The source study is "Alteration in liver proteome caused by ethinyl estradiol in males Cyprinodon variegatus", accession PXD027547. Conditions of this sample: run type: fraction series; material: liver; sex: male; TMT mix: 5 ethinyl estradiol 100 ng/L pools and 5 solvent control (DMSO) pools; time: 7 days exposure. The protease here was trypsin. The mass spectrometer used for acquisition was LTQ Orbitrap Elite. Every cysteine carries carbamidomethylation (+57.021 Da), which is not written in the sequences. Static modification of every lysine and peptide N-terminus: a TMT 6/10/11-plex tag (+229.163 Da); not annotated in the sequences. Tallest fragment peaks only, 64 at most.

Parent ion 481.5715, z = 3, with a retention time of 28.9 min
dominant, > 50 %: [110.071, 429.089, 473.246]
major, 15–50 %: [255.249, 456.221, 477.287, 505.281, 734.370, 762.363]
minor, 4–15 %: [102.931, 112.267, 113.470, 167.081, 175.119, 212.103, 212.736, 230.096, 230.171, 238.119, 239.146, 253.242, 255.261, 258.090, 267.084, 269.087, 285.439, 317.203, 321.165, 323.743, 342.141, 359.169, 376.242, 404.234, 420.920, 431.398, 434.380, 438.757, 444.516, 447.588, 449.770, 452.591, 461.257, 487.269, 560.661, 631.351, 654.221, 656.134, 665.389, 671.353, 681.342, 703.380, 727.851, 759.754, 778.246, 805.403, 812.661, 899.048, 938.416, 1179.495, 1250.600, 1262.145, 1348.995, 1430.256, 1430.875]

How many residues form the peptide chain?
The peptide has 11 residues.

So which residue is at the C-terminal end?
Arginine [R].

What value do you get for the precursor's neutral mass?
The expression (m/z − 1.00728) × 3 evaluates to 1441.693 Da.

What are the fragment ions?
y1 +R (175.119) | y4 +PNS (473.246) | y6 +AH (681.342) | y8 +PC (938.416) | b1 +S (317.203) | b2 +S (404.234) | b3 +T (505.281) | b5 +PC (762.363) | y3-NH3 (359.169) | y4-NH3 (456.221) | b3-H2O (487.269) | a2 (376.242) | a3 (477.287) | a5 (734.370) | PN internal (212.103) | PC-CO internal (230.096) | PC internal (258.090) | imm. H (110.071) | tag ion (230.171)

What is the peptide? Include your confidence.
SSTPCAHPNSR - 0.98